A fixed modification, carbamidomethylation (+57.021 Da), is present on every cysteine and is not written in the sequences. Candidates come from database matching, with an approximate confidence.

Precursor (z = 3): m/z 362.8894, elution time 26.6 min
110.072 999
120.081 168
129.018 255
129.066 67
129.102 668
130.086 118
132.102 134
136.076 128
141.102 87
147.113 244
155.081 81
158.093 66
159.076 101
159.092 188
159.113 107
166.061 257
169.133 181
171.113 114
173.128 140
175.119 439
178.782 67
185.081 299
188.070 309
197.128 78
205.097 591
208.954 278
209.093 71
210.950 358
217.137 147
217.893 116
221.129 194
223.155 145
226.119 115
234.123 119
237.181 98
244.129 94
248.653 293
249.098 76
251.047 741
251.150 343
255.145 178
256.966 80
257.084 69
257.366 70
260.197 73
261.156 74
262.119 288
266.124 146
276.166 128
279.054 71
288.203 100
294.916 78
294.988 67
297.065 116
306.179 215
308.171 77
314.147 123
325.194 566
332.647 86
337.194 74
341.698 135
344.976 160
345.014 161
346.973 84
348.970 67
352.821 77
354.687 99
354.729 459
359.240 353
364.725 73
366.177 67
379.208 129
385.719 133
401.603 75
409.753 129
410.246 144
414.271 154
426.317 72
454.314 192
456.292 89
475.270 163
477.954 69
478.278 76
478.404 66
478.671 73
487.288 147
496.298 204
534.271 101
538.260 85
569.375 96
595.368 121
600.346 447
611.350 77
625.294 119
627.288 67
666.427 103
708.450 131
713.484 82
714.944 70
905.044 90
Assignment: IHQLVHALR - very high
Mods: none; Intensity explained: 29%; Bonds covered: 8 of 8; Protein: Extracellular protein SEL-1 and related proteins (A0A0F7SMD1); Protein positions: 126-134; Precursor neutral mass: 1085.646 Da
Annotated peaks:
imm H 110.072
y1-NH3 158.093
y1 175.119
a2 223.155
y4++ 248.653
b2 251.150
y2 288.203
internal-VHA 308.171
y8+++ 325.194
y6++ 354.729
y3 359.240
b3 379.208
y7-NH3++ 410.246
b4-NH3 475.270
internal-HQLV 478.278
y8++ 487.288
y4 496.298
y5 595.368
y6 708.450

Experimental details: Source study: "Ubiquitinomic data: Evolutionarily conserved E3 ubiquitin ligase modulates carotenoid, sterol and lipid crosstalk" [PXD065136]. Species of origin: Phaffia rhodozyma. Sample details: strain: CBS 6938; genotype: wild type; material: cells; time: 12 h culture; extract: K-ε-GG ubiquitin remnant peptide enrichment. The protease here was trypsin. Peptides were fragmented with HCD and the spectra were recorded on Q Exactive HF-X.